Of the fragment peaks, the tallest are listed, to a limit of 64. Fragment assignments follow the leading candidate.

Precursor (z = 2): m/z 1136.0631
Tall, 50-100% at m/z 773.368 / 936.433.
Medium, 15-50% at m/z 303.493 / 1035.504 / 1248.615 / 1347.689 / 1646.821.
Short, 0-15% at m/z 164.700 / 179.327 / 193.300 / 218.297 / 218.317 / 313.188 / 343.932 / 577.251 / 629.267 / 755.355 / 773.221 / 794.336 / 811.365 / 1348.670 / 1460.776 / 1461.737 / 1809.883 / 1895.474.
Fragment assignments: y(5) 577.251 | y(7) 773.368 | y(8) 936.433 | y(9) 1035.504 | y(11) 1248.615 | y(12) 1347.689 | y(13) 1460.776 | y(15) 1646.821 | b(7) 811.365 | b(16) 1809.883 | y(7)-18 755.355 | b(7)-17 794.336 | VNV internal 313.188
Candidate peptides:
#1 LFSNYGEIVNVVYPVDEEGK [high]
Theoretical neutral mass: 2270.1107 Da
Error: +0.4 ppm
Share of listed intensity explained: 77%
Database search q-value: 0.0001
Source protein: Eukaryotic translation initiation factor 3 subunit B (eIF3b, Q0E940)
Species: Drosophila melanogaster
Measured neutral mass: 2270.112 Da

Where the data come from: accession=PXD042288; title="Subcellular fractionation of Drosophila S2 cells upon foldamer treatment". The sample derives from Drosophila melanogaster. Conditions of this sample: material: cultured cells; medium: Schneider's Drosophila medium; time: 48 h. Enzyme used for proteolysis: trypsin. The mass spectrometer used was Q Exactive HF, with HCD as the fragmentation method.